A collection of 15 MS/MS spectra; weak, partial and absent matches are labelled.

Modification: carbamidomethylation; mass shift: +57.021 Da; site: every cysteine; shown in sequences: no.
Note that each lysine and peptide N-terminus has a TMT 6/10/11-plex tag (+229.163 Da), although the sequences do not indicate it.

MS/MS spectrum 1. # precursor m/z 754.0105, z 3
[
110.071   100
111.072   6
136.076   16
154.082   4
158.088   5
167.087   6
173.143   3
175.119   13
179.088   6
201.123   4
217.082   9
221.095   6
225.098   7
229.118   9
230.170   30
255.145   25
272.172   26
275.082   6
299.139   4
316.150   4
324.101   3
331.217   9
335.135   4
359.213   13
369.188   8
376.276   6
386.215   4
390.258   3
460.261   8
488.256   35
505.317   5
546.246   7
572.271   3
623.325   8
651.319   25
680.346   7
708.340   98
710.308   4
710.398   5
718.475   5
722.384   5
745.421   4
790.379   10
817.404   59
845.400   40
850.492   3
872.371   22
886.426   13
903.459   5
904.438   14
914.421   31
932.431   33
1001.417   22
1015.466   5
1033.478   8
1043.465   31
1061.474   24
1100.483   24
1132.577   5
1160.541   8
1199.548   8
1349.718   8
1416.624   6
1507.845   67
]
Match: EEYGHSEVVEYYCNPR
Estimated probability: 99%
Elemental formula: C96[13C]4H143N24[15N]O33S | Precursor error: -0.4 ppm | Explained intensity: 79% | Protein: Complement factor H (CFH, P08603) | Residues whose order the peaks leave open: none
Matched peaks:
110.07 → H immonium
708.34 → b4
817.40 → a5
845.40 → b5
488.26 → b2
932.43 → b6
1043.47 → b15(2+)
914.42 → b6-H2O
230.17 → cleaved tag
272.17 → y2
255.15 → y2-NH3
651.32 → b3
1100.48 → y8
1061.47 → b7
1001.42 → y7
872.37 → y6
136.08 → Y immonium
904.44 → a6
359.21 → b1
175.12 → y1
229.12 → internal EV
217.08 → internal SE
331.22 → a1
460.26 → a2
1160.54 → b8
1033.48 → a7
1199.55 → y9
369.19 → y3-NH3
623.33 → a3
546.25 → y4
680.35 → a4
225.10 → internal HS
275.08 → internal CN
201.12 → internal EV-CO
316.15 → internal SEV
386.22 → y3
324.10 → internal YC

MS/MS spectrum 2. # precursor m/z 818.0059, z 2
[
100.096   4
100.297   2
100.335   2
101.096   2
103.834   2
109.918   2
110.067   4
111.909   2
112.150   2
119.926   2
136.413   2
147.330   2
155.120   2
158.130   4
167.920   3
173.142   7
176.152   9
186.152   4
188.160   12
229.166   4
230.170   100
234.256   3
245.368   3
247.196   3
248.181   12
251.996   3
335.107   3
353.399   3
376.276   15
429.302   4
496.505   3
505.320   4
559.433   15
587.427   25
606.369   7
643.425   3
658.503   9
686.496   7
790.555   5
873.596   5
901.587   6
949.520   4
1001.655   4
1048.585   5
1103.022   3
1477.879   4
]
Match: KVSQQTEK
Estimated probability: 99%
Elemental formula: C63[13C]12H130N15[15N]3O21 | Precursor error: +0.1 ppm | Explained intensity: 62% | Protein: Programmed cell death protein 5 (PDCD5, O14737) | Residues whose order the peaks leave open: S3-Q4
Matched peaks:
230.17 → cleaved tag
587.43 → b1
376.28 → y1
559.43 → a1
658.50 → a2
686.50 → b2
606.37 → y3
901.59 → b4
873.60 → a4
1048.59 → y7
949.52 → y6
505.32 → y2

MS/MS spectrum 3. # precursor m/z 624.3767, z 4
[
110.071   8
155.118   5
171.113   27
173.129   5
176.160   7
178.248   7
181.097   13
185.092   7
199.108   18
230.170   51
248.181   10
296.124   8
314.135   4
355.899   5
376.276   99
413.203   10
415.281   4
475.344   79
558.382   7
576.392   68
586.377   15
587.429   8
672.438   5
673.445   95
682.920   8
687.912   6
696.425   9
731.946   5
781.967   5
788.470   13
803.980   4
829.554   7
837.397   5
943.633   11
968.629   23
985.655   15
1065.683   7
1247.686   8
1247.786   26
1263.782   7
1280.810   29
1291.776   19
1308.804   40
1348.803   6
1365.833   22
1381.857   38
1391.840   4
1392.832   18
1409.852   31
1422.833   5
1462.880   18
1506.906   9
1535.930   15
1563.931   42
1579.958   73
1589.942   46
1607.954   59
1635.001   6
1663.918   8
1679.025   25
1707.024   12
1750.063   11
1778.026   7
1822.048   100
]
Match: KLERPPETPTVDPTVK
Estimated probability: 99%
Elemental formula: C104[13C]12H195N24[15N]3O32 | Precursor error: +0.1 ppm | Explained intensity: 78% | Protein: Chromodomain-helicase-DNA-binding protein 4 (CHD4, Q14839) | Residues whose order the peaks leave open: L2-E3, P5-E7
Matched peaks:
1822.05 → b12
376.28 → y1
673.45 → y4
475.34 → y2
1579.96 → a10
576.39 → y3
1607.95 → b10
230.17 → cleaved tag
1589.94 → b10-H2O
1308.80 → b7
1381.86 → a8
1409.85 → b8
1280.81 → a7
171.11 → internal TP-CO
1679.03 → a11
968.63 → b4-NH3
1291.78 → b7-NH3
199.11 → internal TP
1392.83 → b8-NH3
985.66 → b4
788.47 → y5
181.10 → internal TP-H2O
1707.02 → b11
413.20 → internal PTVD
696.43 → b8-H2O(2+)
1506.91 → b9
587.43 → b1
296.12 → internal DPT-H2O
558.38 → y3-H2O
1065.68 → b5-NH3
829.55 → b3
415.28 → b3(2+)
1391.84 → b8-H2O
314.14 → internal DPT

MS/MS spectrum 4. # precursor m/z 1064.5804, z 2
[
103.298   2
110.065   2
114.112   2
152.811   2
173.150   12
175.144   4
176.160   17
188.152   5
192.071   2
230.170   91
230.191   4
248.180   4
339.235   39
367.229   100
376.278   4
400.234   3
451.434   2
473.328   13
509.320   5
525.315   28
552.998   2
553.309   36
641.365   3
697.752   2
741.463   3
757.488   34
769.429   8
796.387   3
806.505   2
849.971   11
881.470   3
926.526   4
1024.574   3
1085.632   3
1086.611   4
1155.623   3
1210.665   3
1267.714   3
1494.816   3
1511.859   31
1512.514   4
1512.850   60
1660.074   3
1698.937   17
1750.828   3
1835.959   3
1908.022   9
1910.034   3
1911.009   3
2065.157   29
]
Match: HWPFM(+15.99)VVNDAGRPK
Estimated probability: 90%
Elemental formula: C92[13C]8H152N24[15N]2O23S | Precursor error: +0.4 ppm | Explained intensity: 60% | Protein: Heat shock cognate 71 kDa protein (HSPA8, P11142) | Residues whose order the peaks leave open: P3-V6, V7-D9, A10-R12
Matched peaks:
367.23 → b1
230.17 → cleaved tag
339.24 → a1
553.31 → b2
757.49 → y5
1511.86 → y12-CH4SO
525.32 → a2
473.33 → y2
376.28 → y1
1085.63 → y8
881.47 → y13(2+)

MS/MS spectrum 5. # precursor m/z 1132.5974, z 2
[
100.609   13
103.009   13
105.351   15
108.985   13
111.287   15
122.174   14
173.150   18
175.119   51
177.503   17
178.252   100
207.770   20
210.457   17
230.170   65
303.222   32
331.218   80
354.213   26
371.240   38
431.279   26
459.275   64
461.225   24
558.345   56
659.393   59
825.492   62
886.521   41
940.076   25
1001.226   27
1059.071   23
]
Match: TQVTVQYM(+15.99)QDNGAVIPVR
Estimated probability: 90%
Elemental formula: C95[13C]4H163N26[15N]O31S | Precursor error: -1.4 ppm | Explained intensity: 63% | Protein: S-adenosylmethionine synthase isoform type-1 (MAT1A, Q00266) | Residues whose order the peaks leave open: V5-Q6, Y7-D10, N11-I15, P16-V17
Matched peaks:
331.22 → b1
230.17 → cleaved tag
459.28 → b2
825.49 → y8
659.39 → b4
558.35 → b3
175.12 → y1
886.52 → b6
371.24 → y3
303.22 → a1
354.21 → y3-NH3
431.28 → a2

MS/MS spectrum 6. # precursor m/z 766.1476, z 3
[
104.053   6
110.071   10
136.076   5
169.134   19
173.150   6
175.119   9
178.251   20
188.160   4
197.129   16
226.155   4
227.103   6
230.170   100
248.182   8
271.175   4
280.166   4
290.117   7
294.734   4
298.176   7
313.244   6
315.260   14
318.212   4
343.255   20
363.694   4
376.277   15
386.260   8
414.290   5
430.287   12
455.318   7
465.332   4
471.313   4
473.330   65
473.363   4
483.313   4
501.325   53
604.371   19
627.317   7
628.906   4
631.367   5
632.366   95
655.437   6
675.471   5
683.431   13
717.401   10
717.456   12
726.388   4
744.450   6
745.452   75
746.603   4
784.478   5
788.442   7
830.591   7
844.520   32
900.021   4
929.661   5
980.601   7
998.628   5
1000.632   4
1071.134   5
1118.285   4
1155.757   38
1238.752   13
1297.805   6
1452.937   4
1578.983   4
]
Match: LSAMLVPVTPEVKPK
Estimated probability: 99%
Elemental formula: C98[13C]12H189N20[15N]3O26S | Precursor error: +0.1 ppm | Explained intensity: 77% | Protein: High mobility group nucleosome-binding domain-containing protein 5 (HMGN5, P82970) | Residues whose order the peaks leave open: P7-V8
Matched peaks:
230.17 → cleaved tag
632.37 → b4
745.45 → b5
473.33 → y2
501.33 → b3
1155.76 → y6
844.52 → b6
343.26 → b1
604.37 → a4
169.13 → internal VP-CO
197.13 → internal VP
376.28 → y1
315.26 → a1
1238.75 → b10
683.43 → internal PEVK
430.29 → b2
717.46 → a5
455.32 → y2-H2O
298.18 → internal PVT
830.59 → y3
290.12 → internal SAM
104.05 → M immonium
227.10 → internal PE
929.66 → y4
280.17 → internal PVT-H2O
1452.94 → y9
628.91 → y7(2+)
465.33 → y4(2+)
483.31 → b3-H2O

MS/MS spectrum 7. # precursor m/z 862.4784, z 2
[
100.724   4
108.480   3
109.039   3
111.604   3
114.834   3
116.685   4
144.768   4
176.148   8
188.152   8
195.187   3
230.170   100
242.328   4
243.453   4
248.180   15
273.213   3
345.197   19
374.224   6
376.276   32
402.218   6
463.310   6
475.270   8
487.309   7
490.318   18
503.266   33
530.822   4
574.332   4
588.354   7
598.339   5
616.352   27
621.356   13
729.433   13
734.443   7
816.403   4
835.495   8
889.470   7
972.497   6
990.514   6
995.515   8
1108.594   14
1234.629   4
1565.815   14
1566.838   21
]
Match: DGTILCTLMNK
Estimated probability: 99%
Elemental formula: C68[13C]8H132N16[15N]2O22S2 | Precursor error: +0.5 ppm | Explained intensity: 73% | Protein: Calponin-2 (CNN2, Q99439) | Residues whose order the peaks leave open: none
Matched peaks:
230.17 → cleaved tag
503.27 → b3
376.28 → y1
616.35 → b4
345.20 → b1
490.32 → y2
1108.59 → y7
621.36 → y3
729.43 → b5
995.52 → y6
835.50 → y5
475.27 → a3
734.44 → y4
588.35 → a4
889.47 → b6
972.50 → b7-H2O
990.51 → b7
374.22 → a2
402.22 → b2
598.34 → b4-H2O
1234.63 → b9

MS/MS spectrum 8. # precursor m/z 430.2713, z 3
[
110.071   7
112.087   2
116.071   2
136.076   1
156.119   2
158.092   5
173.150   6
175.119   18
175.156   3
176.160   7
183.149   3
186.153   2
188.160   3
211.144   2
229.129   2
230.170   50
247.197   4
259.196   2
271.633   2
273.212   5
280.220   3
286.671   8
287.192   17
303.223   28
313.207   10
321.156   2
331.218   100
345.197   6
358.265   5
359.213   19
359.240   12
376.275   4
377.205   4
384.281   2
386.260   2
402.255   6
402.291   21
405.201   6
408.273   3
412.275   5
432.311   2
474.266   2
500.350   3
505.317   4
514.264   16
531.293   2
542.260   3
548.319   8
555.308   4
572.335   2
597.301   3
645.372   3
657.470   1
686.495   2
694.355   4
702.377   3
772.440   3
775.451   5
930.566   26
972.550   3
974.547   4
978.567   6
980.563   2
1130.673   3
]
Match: KVEDLAR
Estimated probability: 90%
Elemental formula: C51[13C]8H103N13[15N]2O16 | Precursor error: +0.3 ppm | Explained intensity: 25% | Protein: ATP-dependent RNA helicase DDX18 (DDX18, Q9NVP1) | Residues whose order the peaks leave open: L5-A6
Matched peaks:
230.17 → cleaved tag
930.57 → b4
175.12 → y1
359.24 → y3
158.09 → y1-NH3
408.27 → b3(2+)
702.38 → y6
229.13 → y2-NH3
474.27 → y4
686.50 → b2
112.09 → R-NH3 immonium

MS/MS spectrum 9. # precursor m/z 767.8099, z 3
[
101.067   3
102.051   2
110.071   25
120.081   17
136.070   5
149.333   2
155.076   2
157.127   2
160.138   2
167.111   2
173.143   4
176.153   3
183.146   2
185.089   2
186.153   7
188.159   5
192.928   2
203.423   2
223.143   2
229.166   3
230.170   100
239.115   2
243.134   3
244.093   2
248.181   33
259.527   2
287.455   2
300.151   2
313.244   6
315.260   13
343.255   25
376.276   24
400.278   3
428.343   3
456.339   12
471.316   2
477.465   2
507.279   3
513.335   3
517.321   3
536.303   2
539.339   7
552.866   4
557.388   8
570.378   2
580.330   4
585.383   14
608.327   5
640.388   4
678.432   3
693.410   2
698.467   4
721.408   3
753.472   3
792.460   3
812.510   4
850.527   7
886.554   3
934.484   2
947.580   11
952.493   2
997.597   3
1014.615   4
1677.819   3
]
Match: IIELNGQKPPLTYK
Estimated probability: 99%
Elemental formula: C99[13C]12H184N21[15N]3O27 | Precursor error: +0.1 ppm | Explained intensity: 54% | Protein: Cryptochrome-2 (CRY2, Q49AN0) | Residues whose order the peaks leave open: G6-Q7
Matched peaks:
230.17 → cleaved tag
343.26 → b1
376.28 → y1
585.38 → b3
315.26 → a1
456.34 → b2
947.58 → y6
557.39 → a3
850.53 → y5
539.34 → y2
640.39 → y3
698.47 → b4
812.51 → b5
997.60 → b7
428.34 → a2
753.47 → y4

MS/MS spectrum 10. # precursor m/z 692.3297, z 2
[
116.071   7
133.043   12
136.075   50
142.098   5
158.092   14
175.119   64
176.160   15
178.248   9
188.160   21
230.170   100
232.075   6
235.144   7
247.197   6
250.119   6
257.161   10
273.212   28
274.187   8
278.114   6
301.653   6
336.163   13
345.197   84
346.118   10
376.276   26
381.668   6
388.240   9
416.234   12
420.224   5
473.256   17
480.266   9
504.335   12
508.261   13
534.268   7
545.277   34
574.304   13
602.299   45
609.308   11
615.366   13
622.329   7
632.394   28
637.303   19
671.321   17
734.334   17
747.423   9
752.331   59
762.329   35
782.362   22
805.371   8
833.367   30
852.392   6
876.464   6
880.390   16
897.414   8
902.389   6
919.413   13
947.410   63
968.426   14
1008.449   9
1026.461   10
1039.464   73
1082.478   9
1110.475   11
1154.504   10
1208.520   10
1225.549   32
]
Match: DAGECANYVR
Estimated probability: 99%
Elemental formula: C54[13C]4H91N16[15N]O20S | Precursor error: -0.2 ppm | Explained intensity: 62% | Protein: Semaphorin-3E (SEMA3E, O15041) | Residues whose order the peaks leave open: none
Matched peaks:
230.17 → cleaved tag
345.20 → b1
1039.46 → y9
175.12 → y1
947.41 → b7
136.08 → Y immonium
602.30 → b4
762.33 → b5
833.37 → b6
782.36 → y6
473.26 → b3
734.33 → a5
158.09 → y1-NH3
968.43 → y8
574.30 → a4
919.41 → a7
133.04 → C(cam) immonium
416.23 → b2
1110.48 → b8
257.16 → y2-NH3
346.12 → internal CAN
388.24 → a2
1082.48 → a8
805.37 → a6
274.19 → y2
622.33 → y5
534.27 → y4-NH3
250.12 → internal NY-CO
232.08 → internal CA
278.11 → internal NY
420.22 → y3-NH3

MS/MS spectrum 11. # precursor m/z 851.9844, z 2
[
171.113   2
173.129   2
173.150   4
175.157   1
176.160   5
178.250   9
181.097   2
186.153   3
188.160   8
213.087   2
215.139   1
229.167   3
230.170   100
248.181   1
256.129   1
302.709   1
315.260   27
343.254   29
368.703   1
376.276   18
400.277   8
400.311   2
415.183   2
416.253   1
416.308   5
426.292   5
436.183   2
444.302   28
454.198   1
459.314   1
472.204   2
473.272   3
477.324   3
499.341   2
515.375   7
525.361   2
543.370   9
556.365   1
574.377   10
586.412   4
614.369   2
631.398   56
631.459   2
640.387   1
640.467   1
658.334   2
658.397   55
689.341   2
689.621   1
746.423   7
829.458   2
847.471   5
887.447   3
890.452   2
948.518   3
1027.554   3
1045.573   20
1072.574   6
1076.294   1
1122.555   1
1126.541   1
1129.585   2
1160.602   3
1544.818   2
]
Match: ITVDPTTDGPTK
Estimated probability: 99%
Elemental formula: C69[13C]8H129N15[15N]2O25 | Precursor error: -0.7 ppm | Explained intensity: 82% | Protein: Collagen alpha-1(XII) chain (COL12A1, Q99715) | Residues whose order the peaks leave open: none
Matched peaks:
230.17 → cleaved tag
631.40 → y4
658.40 → b4
343.25 → b1
444.30 → b2
315.26 → a1
1045.57 → y8
376.28 → y1
574.38 → y3
543.37 → b3
515.38 → a3
746.42 → y5
1072.57 → b8
416.31 → a2
847.47 → y6
426.29 → b2-H2O
948.52 → y7
1027.55 → y8-H2O
1160.60 → y9
477.32 → y2
415.18 → internal DPTT
525.36 → b3-H2O
614.37 → y4-NH3
1129.59 → b9
472.20 → internal PTTDG
213.09 → internal DP
829.46 → y6-H2O
459.31 → y2-H2O
256.13 → internal GPT
556.37 → y3-H2O
640.39 → b4-H2O

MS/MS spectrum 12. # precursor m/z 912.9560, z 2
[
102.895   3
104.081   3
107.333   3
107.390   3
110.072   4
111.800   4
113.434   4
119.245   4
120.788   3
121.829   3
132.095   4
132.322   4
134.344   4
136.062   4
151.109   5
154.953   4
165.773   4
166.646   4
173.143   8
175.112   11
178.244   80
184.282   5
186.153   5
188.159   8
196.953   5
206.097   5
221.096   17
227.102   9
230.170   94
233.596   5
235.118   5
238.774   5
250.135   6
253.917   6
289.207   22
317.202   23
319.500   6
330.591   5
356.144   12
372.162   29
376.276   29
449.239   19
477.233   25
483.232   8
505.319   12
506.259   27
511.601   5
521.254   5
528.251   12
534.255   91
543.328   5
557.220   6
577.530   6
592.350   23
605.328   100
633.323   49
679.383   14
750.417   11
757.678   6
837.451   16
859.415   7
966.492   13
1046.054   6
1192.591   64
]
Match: SCGVPEESASSEK
Estimated probability: 99%
Elemental formula: C69[13C]8H127N17[15N]2O29S | Precursor error: -0.1 ppm | Explained intensity: 66% | Protein: DDB1- and CUL4-associated factor 6 (DCAF6, Q58WW2) | Residues whose order the peaks leave open: P5-E6
Matched peaks:
605.33 → a4
230.17 → cleaved tag
534.26 → b3
1192.59 → y9
633.32 → b4
376.28 → y1
506.26 → a3
477.23 → b2
592.35 → y3
317.20 → b1
289.21 → a1
449.24 → a2
837.45 → y6
679.38 → y4
966.49 → y7
505.32 → y2
356.14 → internal PEE
750.42 → y5
227.10 → internal PE
859.42 → b6

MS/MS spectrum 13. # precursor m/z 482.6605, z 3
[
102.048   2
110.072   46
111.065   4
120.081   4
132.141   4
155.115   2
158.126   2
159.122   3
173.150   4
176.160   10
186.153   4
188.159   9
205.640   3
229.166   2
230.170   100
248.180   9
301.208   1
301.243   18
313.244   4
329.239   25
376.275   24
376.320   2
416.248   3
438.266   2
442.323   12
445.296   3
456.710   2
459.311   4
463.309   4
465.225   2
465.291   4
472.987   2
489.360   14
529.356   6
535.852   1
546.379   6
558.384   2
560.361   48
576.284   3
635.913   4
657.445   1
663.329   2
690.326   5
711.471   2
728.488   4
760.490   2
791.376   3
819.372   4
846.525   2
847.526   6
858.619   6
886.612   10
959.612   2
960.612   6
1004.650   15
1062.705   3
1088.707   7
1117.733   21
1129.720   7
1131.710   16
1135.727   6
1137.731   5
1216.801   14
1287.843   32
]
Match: VISKPSK
Estimated probability: 50%
Could also be: VLSKPSK (50%)
Mass alone cannot separate the I and L versions.
Matched peaks, taking the likeliest candidate:
230.17 → cleaved tag
560.36 → y3
329.24 → b1
376.28 → y1
1117.73 → y6
301.24 → a1
1004.65 → y5
442.32 → b2
886.61 → b4
858.62 → a4
529.36 → b3
459.31 → y4(2+)
463.31 → y2
445.30 → y2-H2O
558.38 → internal ISK
535.85 → b6(2+)

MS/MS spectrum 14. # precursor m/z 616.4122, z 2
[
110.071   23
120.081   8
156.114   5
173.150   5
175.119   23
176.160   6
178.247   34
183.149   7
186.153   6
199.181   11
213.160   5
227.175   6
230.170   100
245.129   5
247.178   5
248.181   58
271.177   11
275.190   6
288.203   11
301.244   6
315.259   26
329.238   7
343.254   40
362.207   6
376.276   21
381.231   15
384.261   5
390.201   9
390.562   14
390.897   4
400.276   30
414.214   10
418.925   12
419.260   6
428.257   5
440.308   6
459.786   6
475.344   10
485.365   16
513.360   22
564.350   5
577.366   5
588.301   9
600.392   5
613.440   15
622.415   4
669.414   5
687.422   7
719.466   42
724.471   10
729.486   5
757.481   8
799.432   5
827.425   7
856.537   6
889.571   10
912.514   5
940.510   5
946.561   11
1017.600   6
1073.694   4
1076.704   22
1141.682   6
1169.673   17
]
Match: LGLPFVK
Estimated probability: 99%
Elemental formula: C55[13C]8H104N10[15N]2O12 | Precursor error: -0.6 ppm | Explained intensity: 41% | Protein: Probable proline--tRNA ligase, mitochondrial (PARS2, Q7L3T8) | Residues whose order the peaks leave open: none
Matched peaks:
230.17 → cleaved tag
719.47 → y4
343.25 → b1
400.28 → b2
315.26 → a1
513.36 → b3
376.28 → y1
485.37 → a3
889.57 → y6
475.34 → y2
757.48 → b5
120.08 → F immonium
729.49 → a5
622.42 → y3

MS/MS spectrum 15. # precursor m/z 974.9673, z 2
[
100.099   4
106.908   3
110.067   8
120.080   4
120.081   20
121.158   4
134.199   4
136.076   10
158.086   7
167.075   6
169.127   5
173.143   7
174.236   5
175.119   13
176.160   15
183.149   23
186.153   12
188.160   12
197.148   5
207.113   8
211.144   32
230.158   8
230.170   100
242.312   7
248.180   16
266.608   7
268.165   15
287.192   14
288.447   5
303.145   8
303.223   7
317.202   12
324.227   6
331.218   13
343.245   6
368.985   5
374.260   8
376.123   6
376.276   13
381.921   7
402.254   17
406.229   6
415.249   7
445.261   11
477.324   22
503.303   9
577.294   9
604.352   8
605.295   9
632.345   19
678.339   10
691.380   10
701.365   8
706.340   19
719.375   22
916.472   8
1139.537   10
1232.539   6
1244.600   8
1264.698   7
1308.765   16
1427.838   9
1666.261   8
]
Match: SQCTPLFMNAYTMR
Estimated probability: 90%
Elemental formula: C81[13C]4H134N21[15N]O24S3 | Precursor error: -0.4 ppm | Explained intensity: 29% | Protein: Methylthioribulose-1-phosphate dehydratase (APIP, Q96GX9) | Residues whose order the peaks leave open: P5-L6, F7-M13
Matched peaks:
230.17 → cleaved tag
120.08 → F immonium
706.34 → b4
175.12 → y1
317.20 → b1
445.26 → b2
136.08 → Y immonium
605.30 → b3
577.29 → a3
916.47 → b6

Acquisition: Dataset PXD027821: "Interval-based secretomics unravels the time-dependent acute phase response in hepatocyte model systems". Taxonomy: Homo sapiens. The study measures time-resolved protein secretion of the hepatocyte cell lines HepG2 and HepaRG after acute-phase stimulation with IL1b or IL6, using short serum-free collection windows over several days. It also tests ADAM and matrix metalloprotease inhibitors, such as TAPI-0, for their effect on cell surface shedding. Samples were multiplexed with TMT labels. Cleaved with trypsin. Acquisition instrument: Q Exactive.